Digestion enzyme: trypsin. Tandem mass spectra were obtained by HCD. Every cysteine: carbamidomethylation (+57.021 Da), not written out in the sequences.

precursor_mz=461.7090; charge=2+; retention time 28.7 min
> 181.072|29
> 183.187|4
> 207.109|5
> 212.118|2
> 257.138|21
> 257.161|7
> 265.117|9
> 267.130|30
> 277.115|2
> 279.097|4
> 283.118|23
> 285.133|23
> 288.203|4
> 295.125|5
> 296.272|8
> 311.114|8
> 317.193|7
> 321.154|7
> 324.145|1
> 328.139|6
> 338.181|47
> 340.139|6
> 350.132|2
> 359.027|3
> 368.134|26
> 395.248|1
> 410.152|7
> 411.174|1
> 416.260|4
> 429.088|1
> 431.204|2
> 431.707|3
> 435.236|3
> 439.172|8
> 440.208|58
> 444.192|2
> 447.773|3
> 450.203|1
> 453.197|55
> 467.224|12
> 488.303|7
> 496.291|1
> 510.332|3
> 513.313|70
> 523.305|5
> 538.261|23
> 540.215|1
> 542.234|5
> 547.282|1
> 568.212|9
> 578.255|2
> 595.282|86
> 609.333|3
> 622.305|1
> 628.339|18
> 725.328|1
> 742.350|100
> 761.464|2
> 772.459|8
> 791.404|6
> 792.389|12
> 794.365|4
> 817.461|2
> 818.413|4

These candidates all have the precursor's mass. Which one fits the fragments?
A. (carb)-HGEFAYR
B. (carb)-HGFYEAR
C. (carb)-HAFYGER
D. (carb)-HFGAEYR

Option: D; peptide: (carb)-HFGAEYR. The b and y ion matches total 3 for A, 3 for B, 2 for C and 7 for D.

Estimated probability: 99%
Identified fragments:
- b1, 181.072
- y2-NH3, 321.154
- b2, 328.139
- y2, 338.181
- precursor-NH3^2+, 453.197
- y3, 467.224
- y4, 538.261
- y5-NH3, 578.255
- y5, 595.282
- y6-NH3, 725.328
- y6, 742.350